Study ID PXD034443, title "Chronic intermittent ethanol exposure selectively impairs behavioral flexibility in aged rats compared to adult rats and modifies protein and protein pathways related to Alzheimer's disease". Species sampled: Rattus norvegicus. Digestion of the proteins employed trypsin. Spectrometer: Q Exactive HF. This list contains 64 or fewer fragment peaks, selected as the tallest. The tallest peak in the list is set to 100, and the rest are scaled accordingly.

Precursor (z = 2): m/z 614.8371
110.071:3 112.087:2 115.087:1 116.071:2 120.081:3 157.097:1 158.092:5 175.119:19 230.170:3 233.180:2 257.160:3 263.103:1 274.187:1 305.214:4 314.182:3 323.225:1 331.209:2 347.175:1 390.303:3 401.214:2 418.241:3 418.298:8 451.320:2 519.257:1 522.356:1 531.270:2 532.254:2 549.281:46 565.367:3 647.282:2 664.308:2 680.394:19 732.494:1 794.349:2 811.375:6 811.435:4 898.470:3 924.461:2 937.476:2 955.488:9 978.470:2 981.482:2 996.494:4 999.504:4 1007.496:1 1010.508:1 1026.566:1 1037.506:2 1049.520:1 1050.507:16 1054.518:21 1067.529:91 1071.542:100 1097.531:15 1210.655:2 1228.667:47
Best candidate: (tmtpro)-LFDMSGVR - 0.99
Modified residues: a TMTpro tag on the N-terminus
Theoretical neutral mass: 1227.6606 Da
Matched intensity: 42%
Bond coverage: 7 of 7
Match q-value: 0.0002
Source protein: WD repeat-containing protein 37 (Wdr37, A0ABK0LE87)
Order not shown by the fragments: none
Fragment assignments:
immonium R-NH3	112.087
immonium F	120.081
y1-NH3	158.092
y1	175.119
y2-NH3	257.160
y2	274.187
intact tag	305.214
y3-NH3	314.182
y3	331.209
a1	390.303
y4-NH3	401.214
y4	418.241
b1	418.298
y5-H2O	531.270
y5-NH3	532.254
y5	549.281
b2	565.367
y6-NH3	647.282
y6	664.308
b3	680.394
y7-NH3	794.349
y7	811.375
b4	811.435
b5	898.470
b6-H2O	937.476
b6	955.488
parent	1228.667